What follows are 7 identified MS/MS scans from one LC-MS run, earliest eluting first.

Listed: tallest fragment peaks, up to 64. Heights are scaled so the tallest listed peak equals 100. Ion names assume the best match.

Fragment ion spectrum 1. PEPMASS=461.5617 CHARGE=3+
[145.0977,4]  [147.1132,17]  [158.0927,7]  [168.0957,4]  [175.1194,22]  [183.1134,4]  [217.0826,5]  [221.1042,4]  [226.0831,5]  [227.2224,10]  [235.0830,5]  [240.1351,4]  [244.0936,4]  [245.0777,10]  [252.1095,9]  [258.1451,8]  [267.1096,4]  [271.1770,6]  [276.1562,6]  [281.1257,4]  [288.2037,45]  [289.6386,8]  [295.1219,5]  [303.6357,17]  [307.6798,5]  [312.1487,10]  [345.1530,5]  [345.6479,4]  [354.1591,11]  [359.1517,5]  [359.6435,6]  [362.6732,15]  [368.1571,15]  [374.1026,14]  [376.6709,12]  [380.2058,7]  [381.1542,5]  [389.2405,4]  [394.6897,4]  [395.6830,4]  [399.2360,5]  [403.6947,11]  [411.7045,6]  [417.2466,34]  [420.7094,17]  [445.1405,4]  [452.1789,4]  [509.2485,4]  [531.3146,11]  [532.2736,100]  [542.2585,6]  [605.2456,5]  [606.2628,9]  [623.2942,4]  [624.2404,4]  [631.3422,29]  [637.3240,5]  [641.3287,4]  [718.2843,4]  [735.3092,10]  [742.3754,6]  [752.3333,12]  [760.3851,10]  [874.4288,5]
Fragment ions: y1 (175.1194), y2 (288.2037), y3 (417.2466), y4 (532.2736), y5 (631.3422), y6 (760.3851), y7 (874.4288), b3 (380.2058), b4 (509.2485), b5 (623.2942), b5^2 (312.1487), b6 (752.3333), b6^2 (376.6709), y1-NH3 (158.0927), y2-NH3 (271.1770), y3-H2O (399.2360), y6-H2O (742.3754), b5-NH3 (606.2628), b5-NH3^2 (303.6357), b6-NH3 (735.3092), b6-NH3^2 (368.1571), int. DE-CO (217.0826), int. EN-H2O (226.0831), int. EN (244.0936), int. DE (245.0777), int. NH (252.1095), int. HE (267.1096), int. NHE (381.1542)
Suggested sequence: KNHENEVDELR
Confidence in the match: 99%
Next best: -

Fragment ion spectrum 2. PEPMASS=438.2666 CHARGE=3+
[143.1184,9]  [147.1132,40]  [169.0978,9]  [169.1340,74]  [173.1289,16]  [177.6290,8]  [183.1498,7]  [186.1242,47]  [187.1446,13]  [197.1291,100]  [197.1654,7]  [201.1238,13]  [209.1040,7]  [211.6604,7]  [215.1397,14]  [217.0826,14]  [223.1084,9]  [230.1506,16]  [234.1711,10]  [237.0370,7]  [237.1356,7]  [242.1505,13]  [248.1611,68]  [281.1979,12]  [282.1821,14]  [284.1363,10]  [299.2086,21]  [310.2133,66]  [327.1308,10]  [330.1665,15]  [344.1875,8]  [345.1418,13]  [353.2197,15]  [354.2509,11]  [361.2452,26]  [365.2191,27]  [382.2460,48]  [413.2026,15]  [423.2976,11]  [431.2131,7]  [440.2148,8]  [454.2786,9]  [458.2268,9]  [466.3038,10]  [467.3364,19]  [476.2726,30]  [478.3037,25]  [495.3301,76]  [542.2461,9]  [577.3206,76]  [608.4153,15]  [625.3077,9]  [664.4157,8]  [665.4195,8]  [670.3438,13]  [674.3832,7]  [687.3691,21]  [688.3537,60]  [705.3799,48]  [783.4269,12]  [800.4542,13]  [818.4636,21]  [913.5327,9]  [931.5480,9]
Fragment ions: y1 (147.1132), y2 (248.1611), y3 (361.2452), y4 (476.2726), y5 (577.3206), y6 (705.3799), y7 (818.4636), y8 (931.5480), b2 (186.1242), b4 (382.2460), b5 (495.3301), b6 (608.4153), y2-H2O (230.1506), y6-H2O (687.3691), y6-NH3 (688.3537), y6-H2O^2 (344.1875), y7-H2O (800.4542), y8-H2O (913.5327), b2-NH3 (169.0978), b4-NH3 (365.2191), b5-NH3 (478.3037), a4 (354.2509), a5 (467.3364), int. PV-CO (169.1340), int. IT-CO (187.1446), int. PV (197.1291), int. IT (215.1397), int. TD (217.0826), int. LQ (242.1505), int. PVI (310.2133), int. QTD-H2O (327.1308), int. TDI (330.1665), int. QTD (345.1418), int. PVIL (423.2976), int. TDIT (431.2131), int. LQTD (458.2268)
Suggested sequence: GKPVILQTDITK
Confidence in the match: 99%
Next best: -

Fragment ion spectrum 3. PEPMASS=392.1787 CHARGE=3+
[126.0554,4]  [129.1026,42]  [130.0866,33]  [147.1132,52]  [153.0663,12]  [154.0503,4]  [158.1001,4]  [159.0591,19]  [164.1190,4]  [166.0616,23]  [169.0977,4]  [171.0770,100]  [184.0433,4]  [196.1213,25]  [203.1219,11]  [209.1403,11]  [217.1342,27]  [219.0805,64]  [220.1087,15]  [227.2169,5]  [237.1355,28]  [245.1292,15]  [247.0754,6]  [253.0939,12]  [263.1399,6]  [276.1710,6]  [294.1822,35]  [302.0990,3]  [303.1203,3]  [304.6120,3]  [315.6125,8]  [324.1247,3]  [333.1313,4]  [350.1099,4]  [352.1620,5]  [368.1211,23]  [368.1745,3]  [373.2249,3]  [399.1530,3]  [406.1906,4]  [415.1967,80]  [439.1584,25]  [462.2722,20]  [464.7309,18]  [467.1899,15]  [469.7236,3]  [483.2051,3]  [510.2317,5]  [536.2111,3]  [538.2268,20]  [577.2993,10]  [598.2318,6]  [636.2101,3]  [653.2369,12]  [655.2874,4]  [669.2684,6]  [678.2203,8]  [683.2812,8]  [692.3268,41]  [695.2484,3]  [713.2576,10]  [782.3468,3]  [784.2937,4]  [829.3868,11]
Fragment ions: y1 (147.1132), y2 (294.1822), y3^2 (196.1213), y4 (462.2722), y5 (577.2993), y6 (692.3268), y7 (829.3868), y7^2 (415.1967), y8^2 (464.7309), b2 (247.0754), b4 (483.2051), b5 (598.2318), b6 (713.2576), b7 (784.2937), y1-H2O (129.1026), y1-NH3 (130.0866), y2-H2O (276.1710), y3-H2O (373.2249), y7-H2O^2 (406.1906), b6-H2O (695.2484), a2 (219.0805), int. AP (169.0977), int. VH-CO (209.1403), int. PF-CO (217.1342), int. VH (237.1355), int. PF (245.1292), int. HD (253.0939), int. DDA (302.0990), int. VHD (352.1620), int. HDD (368.1211), int. MVH (368.1745), int. DDAP (399.1530), int. HDDA (439.1584), int. VHDD (467.1899)
Suggested sequence: DMVHDDAPFK
Confidence in the match: 99%
Next best: -

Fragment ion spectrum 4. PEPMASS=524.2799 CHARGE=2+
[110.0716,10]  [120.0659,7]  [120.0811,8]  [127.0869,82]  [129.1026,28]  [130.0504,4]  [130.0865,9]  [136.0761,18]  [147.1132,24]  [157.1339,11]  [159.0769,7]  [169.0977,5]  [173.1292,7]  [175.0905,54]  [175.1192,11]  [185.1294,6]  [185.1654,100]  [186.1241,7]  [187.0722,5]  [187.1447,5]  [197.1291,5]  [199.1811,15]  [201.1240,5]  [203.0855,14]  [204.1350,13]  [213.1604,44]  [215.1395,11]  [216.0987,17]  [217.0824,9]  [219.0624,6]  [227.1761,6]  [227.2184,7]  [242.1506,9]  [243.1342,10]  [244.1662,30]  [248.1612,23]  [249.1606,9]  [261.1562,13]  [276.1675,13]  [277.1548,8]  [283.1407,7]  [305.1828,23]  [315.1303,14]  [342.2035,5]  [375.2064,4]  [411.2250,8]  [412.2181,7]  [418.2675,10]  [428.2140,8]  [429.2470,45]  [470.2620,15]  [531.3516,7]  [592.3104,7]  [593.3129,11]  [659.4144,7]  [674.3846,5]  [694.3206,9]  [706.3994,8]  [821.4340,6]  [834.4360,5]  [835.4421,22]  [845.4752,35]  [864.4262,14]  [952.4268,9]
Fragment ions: y1 (147.1132), y2 (204.1350), y3 (305.1828), y4 (418.2675), y5 (531.3516), y6 (659.4144), y8 (845.4752), b2 (203.0855), y1-H2O (129.1026), y1-NH3 (130.0865), y2-H2O (186.1241), a2 (175.0905), int. GEQ (315.1303), int. GEQL (428.2140)
Suggested sequence: AMGEQLLTGK
Confidence in the match: 99%
Next best: -

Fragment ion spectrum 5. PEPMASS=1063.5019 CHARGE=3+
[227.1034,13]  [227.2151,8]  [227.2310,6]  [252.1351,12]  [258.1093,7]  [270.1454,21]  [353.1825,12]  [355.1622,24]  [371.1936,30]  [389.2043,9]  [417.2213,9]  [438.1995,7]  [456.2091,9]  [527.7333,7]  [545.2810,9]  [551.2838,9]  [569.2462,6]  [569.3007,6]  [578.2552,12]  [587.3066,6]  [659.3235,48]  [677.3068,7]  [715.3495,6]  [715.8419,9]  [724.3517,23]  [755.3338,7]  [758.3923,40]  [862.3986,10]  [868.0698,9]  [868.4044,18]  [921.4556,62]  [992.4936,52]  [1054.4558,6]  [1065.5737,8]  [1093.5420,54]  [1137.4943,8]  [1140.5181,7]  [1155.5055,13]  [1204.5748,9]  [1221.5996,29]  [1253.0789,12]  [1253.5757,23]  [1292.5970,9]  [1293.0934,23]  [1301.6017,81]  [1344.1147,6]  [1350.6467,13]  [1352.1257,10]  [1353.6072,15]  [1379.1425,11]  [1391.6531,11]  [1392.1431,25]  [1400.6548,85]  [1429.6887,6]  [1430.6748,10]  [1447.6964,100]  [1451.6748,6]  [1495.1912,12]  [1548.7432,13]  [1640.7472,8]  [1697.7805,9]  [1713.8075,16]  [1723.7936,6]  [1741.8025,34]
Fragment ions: y3 (417.2213), y4 (545.2810), y5 (659.3235), y6 (758.3923), y7 (921.4556), y8 (992.4936), y9 (1093.5420), y10 (1221.5996), y11 (1350.6467), y12 (1447.6964), y12^2 (724.3517), y13 (1548.7432), y19^2 (1140.5181), y21^2 (1253.0789), y22^2 (1301.6017), y23^2 (1352.1257), y24^2 (1400.6548), b4 (389.2043), b6 (587.3066), b10 (1065.5737), b15 (1640.7472), b16 (1741.8025), y10-NH3 (1204.5748), y12-H2O (1429.6887), y12-NH3 (1430.6748), y12-H2O^2 (715.3495), y12-NH3^2 (715.8419), y22-H2O^2 (1292.5970), y22-NH3^2 (1293.0934), y24-H2O^2 (1391.6531), y24-NH3^2 (1392.1431), b3-H2O (270.1454), b4-H2O (371.1936), b16-H2O (1723.7936), b16-H2O^2 (862.3986), a16 (1713.8075), int. PE (227.1034), int. EQ (258.1093), int. PEQ (355.1622), int. QTPE (456.2091), y21^2 13C (1253.5757)
Suggested sequence: LSSTPTPPQRPSNC[+45.9877]QTPEQTAYVNQNQR
Confidence in the match: 90%
Next best: -

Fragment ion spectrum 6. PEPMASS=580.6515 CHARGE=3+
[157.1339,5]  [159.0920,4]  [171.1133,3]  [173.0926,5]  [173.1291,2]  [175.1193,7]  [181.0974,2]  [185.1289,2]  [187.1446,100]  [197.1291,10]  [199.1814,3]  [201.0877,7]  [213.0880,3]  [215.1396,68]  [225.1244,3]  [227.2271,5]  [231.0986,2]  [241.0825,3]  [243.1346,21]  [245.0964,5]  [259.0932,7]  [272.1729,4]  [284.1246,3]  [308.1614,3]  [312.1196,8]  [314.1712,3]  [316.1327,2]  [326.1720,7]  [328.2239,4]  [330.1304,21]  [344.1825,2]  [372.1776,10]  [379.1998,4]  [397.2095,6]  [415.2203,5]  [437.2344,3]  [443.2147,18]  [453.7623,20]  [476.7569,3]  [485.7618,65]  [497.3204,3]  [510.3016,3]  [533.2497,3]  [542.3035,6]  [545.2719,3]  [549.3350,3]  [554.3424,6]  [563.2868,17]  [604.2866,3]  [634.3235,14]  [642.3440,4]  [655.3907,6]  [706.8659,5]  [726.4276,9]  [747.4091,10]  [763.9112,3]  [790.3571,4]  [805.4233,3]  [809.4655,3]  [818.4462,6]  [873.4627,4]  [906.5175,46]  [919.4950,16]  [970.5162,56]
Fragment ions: y1 (175.1193), y2 (272.1729), y4 (497.3204), y5 (554.3424), y6 (655.3907), y7 (726.4276), y8 (873.4627), y8^2 (437.2344), y9 (970.5162), y9^2 (485.7618), y10^2 (542.3035), y12^2 (642.3440), y13^2 (706.8659), b2 (215.1396), b3 (328.2239), y8-CH4SO (809.4655), y9-CH4SO (906.5175), y9-CH4SO^2 (453.7623), y9-H2O^2 (476.7569), y10-CH4SO^2 (510.3016), b2-H2O (197.1291), a2 (187.1446), int. AI-CO (157.1339), int. AT (173.0926), int. AI (185.1289), int. EA (201.0877), int. IE-H2O (225.1244), int. EE-CO (231.0986), int. EE-H2O (241.0825), int. IE (243.1346), int. PM[+15.9949] (245.0964), int. EE (259.0932), int. EEA-H2O (312.1196), int. EAI (314.1712), int. PM[+15.9949]A (316.1327), int. EEA (330.1304), int. IEE (372.1776), int. IEEA (443.2147)
Suggested sequence: TIIEEAIPM[+15.9949]ATGPKPR
Confidence in the match: 99%
Next best: -

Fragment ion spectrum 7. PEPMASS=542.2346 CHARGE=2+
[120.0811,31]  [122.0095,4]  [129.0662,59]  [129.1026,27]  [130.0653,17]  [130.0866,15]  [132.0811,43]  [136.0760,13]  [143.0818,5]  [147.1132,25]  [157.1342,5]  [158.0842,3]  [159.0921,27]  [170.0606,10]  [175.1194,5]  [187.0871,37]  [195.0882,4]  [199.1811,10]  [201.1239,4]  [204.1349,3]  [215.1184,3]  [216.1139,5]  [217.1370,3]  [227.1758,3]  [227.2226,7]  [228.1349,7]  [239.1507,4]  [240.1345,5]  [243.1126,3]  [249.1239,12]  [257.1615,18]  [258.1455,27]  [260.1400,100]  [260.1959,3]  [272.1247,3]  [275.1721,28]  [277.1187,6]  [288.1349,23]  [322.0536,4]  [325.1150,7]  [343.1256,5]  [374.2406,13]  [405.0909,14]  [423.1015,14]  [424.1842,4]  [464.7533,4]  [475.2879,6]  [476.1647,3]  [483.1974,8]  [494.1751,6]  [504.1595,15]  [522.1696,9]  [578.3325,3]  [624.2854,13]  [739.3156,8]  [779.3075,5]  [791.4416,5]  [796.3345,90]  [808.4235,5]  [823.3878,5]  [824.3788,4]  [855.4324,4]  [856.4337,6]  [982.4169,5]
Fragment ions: y1 (147.1132), y2 (275.1721), y3 (374.2406), y4 (475.2879), y5 (624.2854), y6 (739.3156), y7 (796.3345), y8 (982.4169), b2 (288.1349), y1-H2O (129.1026), y1-NH3 (130.0866), y2-H2O (257.1615), y2-NH3 (258.1455), y7-NH3 (779.3075), y8-NH3^2 (483.1974), a2 (260.1400), int. TV (201.1239), int. VQ (228.1349), int. GDC[+45.9877] (322.0536), int. GDC[+45.9877]T (423.1015), imm(W) (159.0921)
Suggested sequence: TWGDC[+45.9877]TVQK
Confidence in the match: 90%
Next best: -

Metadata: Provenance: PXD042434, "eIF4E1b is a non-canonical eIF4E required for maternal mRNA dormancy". Organism of origin: Danio rerio. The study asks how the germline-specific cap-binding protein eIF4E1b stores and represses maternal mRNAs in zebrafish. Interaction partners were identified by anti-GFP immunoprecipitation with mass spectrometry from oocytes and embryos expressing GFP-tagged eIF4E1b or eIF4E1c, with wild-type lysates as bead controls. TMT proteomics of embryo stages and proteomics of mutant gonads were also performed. Peptides were produced with trypsin as the protease. Fragmentation type: HCD.